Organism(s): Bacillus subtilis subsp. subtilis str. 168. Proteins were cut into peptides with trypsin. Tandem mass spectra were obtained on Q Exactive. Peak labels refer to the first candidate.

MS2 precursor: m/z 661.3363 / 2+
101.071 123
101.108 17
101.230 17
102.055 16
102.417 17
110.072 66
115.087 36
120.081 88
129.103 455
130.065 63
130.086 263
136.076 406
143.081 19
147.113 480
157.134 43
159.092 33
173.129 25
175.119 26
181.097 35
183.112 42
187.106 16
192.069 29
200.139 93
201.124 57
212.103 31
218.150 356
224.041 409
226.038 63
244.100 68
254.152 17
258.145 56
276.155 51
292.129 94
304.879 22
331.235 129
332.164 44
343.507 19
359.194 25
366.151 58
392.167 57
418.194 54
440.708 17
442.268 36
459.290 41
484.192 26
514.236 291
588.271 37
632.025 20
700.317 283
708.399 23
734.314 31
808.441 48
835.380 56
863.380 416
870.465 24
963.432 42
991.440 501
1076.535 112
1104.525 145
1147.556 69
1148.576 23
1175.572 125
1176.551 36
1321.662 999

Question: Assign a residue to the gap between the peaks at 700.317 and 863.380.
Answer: The step is 163.063; tyrosine (Y) has residue mass 163.063 and matches it.

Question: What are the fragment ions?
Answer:
y1 +K 147.113
y2 +A 218.150
y3 +L 331.235
y4 +Q 459.290
y6 +WY 808.441
b4 514.236
b5 +W 700.317
b6 +Y 863.380
b7 +Q 991.440
b8 +L 1104.525
b9 +A 1175.572
y1-18 129.103
y1-17 130.086
y2-18 200.139
y2-17 201.124
y4-17 442.268
y9-18 1147.556
a8 1076.535
parent 1321.662
int YQ 292.129
Imm-Q 101.071
Imm-K 101.108
Imm-Y 136.076
Imm-W 159.092

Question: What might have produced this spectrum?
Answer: RNQDWYQLAK (confident, 99%)